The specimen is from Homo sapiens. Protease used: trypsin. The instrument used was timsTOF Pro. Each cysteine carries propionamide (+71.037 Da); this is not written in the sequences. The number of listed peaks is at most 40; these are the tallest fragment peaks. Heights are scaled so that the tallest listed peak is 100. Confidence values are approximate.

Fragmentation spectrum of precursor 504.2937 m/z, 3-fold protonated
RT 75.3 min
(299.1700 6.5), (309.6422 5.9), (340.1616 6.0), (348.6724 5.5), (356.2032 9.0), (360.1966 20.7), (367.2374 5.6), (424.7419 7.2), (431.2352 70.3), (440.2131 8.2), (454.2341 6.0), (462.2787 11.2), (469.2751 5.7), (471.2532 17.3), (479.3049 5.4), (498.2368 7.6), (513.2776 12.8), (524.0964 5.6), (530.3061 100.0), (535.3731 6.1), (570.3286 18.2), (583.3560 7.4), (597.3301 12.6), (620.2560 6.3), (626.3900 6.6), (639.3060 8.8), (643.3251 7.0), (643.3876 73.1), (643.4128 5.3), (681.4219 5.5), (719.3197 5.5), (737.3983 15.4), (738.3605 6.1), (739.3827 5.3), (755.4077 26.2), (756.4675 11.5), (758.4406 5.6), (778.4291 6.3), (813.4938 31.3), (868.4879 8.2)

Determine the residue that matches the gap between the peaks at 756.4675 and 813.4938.
Gap 57.0263: glycine (G), residue mass 57.0215.

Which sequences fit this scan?
  SALQAVQGLLVAQGR [99%]

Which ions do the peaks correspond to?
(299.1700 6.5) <QAV internal>, (309.6422 5.9) <unknown>, (340.1616 6.0) <unknown>, (348.6724 5.5) <unknown>, (356.2032 9.0) <unknown>, (360.1966 20.7) <y3>, (367.2374 5.6) <unknown>, (424.7419 7.2) <unknown>, (431.2352 70.3) <y4>, (440.2131 8.2) <unknown>, (454.2341 6.0) <b5-NH3>, (462.2787 11.2) <unknown>, (469.2751 5.7) <unknown>, (471.2532 17.3) <b5>, (479.3049 5.4) <unknown>, (498.2368 7.6) <unknown>, (513.2776 12.8) <y5-NH3>, (524.0964 5.6) <unknown>, (530.3061 100.0) <y5>, (535.3731 6.1) <unknown>, (570.3286 18.2) <b6>, (583.3560 7.4) <unknown>, (597.3301 12.6) <unknown>, (620.2560 6.3) <unknown>, (626.3900 6.6) <unknown>, (639.3060 8.8) <unknown>, (643.3251 7.0) <unknown>, (643.3876 73.1) <y6>, (643.4128 5.3) <unknown>, (681.4219 5.5) <unknown>, (719.3197 5.5) <unknown>, (737.3983 15.4) <b8-H2O>, (738.3605 6.1) <unknown>, (739.3827 5.3) <unknown>, (755.4077 26.2) <b8>, (756.4675 11.5) <y7>, (758.4406 5.6) <unknown>, (778.4291 6.3) <unknown>, (813.4938 31.3) <y8>, (868.4879 8.2) <b9>